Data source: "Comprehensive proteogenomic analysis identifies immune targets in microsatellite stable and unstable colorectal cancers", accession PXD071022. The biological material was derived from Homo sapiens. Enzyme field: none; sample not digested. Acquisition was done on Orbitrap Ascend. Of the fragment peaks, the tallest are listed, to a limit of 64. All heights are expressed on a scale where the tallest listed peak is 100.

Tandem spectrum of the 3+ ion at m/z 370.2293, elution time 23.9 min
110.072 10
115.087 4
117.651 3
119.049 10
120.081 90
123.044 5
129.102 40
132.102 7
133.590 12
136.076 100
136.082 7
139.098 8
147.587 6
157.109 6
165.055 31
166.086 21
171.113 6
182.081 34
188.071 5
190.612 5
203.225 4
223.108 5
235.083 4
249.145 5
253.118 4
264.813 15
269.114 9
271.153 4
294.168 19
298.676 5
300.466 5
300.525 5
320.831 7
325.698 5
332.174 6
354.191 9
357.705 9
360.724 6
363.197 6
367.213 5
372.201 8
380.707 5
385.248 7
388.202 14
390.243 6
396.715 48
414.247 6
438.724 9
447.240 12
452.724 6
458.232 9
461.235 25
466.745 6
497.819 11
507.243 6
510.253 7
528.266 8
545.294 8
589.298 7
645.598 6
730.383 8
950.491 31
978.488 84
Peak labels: 182.081 y1 +Y, 269.114 y2 +S, 510.253 y4 +IQ, 129.102 b2++ +KK, 367.213 y6-H2O++, 171.113 b3-NH3++, 136.076 Imm-Y
Top hit: KKTKIIQSY
Confidence: 95%
Chemical formula: C51H89N13O14
Error: +0.8 ppm
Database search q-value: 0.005
From protein: Coiled-coil domain-containing protein 186 (CCDC186, Q7Z3E2)
Protein's organism: Homo sapiens
Neutral mass: 1107.666 Da
Stretches of unproven order: T3-I5, I6-Q7